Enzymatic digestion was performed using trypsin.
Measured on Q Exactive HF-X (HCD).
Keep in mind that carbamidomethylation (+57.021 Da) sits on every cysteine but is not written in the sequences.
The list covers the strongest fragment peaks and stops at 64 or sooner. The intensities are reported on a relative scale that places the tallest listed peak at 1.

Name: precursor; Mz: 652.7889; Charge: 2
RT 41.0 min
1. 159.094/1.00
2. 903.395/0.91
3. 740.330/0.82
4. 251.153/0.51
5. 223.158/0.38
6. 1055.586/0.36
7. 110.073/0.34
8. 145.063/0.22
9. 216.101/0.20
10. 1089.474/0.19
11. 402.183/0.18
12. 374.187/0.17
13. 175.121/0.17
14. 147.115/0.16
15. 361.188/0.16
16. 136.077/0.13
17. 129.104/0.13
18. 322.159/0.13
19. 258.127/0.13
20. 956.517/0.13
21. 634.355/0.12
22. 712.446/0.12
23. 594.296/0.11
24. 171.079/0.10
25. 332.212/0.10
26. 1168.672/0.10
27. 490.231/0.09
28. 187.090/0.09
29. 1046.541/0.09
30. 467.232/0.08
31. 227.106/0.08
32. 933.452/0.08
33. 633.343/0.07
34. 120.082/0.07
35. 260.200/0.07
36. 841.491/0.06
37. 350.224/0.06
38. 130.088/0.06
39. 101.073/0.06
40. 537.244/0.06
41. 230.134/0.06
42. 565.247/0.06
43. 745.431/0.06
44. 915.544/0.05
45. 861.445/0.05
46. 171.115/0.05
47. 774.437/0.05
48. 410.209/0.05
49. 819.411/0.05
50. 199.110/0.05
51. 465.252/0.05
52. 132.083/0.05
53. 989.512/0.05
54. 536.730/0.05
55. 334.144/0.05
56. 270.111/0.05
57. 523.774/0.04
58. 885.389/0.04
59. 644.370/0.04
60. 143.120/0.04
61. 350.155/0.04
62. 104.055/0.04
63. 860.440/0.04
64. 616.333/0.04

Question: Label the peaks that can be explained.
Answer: {"175.121": "y_1", "361.188": "y_3", "490.231": "y_4", "740.330": "y_6", "903.395": "y_7", "1089.474": "y_8", "145.063": "b_2", "216.101": "b_3", "402.183": "b_4", "565.247": "b_5", "885.389": "y_7-H2O", "536.730": "y_8-NH3²⁺", "374.187": "a_4", "258.127": "internal AW", "322.159": "internal WY-CO", "350.155": "internal WY", "136.077": "imm. Y", "159.094": "imm. W"}

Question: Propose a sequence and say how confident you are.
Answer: SGAWYSYEGER
Probability: 99%
Close rivals: none
Looks chimeric with: HLVDEPQNLIK (2+, m/z 653.37): y_1 147.115, b_2 251.153, y_2 260.200, b_3 350.224, b_4 465.252, b_5 594.296, y_6 712.446, b_7 819.411, y_7 841.491, b_8 933.452, y_8 956.517, b_9 1046.541, y_9 1055.586, y_10 1168.672